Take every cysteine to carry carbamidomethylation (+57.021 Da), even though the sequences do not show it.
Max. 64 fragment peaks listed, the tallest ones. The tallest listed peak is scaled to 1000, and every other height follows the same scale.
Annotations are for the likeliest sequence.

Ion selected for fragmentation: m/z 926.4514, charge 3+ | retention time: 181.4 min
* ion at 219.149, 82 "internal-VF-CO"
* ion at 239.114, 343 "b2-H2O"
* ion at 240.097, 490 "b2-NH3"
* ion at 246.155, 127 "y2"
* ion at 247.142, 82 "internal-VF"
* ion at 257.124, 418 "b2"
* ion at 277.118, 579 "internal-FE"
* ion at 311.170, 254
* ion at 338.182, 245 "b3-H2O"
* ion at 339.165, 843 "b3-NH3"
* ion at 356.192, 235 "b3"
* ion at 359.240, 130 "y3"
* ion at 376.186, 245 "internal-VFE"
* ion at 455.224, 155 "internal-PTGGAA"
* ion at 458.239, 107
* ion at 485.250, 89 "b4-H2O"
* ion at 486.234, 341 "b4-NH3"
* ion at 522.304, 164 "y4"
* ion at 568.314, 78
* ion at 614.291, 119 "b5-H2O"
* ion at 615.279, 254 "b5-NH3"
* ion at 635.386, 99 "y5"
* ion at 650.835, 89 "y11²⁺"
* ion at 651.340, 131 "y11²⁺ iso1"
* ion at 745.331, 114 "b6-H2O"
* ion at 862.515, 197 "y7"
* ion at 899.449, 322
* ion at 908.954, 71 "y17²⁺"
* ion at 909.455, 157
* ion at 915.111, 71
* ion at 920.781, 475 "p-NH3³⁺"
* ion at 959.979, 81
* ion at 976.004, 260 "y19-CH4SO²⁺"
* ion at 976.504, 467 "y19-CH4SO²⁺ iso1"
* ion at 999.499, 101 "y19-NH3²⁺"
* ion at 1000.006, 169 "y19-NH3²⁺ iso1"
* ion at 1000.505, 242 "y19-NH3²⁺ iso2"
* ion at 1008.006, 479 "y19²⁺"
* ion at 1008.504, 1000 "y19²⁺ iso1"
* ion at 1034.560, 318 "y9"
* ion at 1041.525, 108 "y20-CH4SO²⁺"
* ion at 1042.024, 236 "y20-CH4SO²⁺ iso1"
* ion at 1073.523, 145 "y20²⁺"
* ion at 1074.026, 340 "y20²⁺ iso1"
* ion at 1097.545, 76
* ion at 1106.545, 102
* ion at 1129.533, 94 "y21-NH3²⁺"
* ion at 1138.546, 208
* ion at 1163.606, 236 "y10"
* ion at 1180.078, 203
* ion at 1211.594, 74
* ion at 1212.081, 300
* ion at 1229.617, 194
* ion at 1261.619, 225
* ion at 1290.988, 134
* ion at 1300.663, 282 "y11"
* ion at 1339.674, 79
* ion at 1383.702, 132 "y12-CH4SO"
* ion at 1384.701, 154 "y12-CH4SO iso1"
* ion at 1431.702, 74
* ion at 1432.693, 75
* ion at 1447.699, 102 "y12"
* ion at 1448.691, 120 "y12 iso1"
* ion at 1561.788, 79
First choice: QQVFEMPTGGAAIM[+15.9949]HEGDNLLYLAR (confidence 99%)
PTMs: oxidation on M14
Intensity explained: 79%
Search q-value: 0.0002
Residues whose order the peaks leave open: F4-E5, P7-T8, G9-I13, G17-D18, N19-L20, A24-R25

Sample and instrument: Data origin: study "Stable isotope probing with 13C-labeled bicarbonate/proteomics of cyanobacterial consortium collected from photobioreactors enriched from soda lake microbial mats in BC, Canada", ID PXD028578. Sample: Phormidium sp. OSCR. Recorded for this sample: material: cell pellet; treatment: 13C-bicarbonate (2% 13C); setting: stirred photobioreactor, 16:8 h light:dark. Digestion of the proteins employed trypsin. Instrument: Q Exactive (fragmentation by HCD).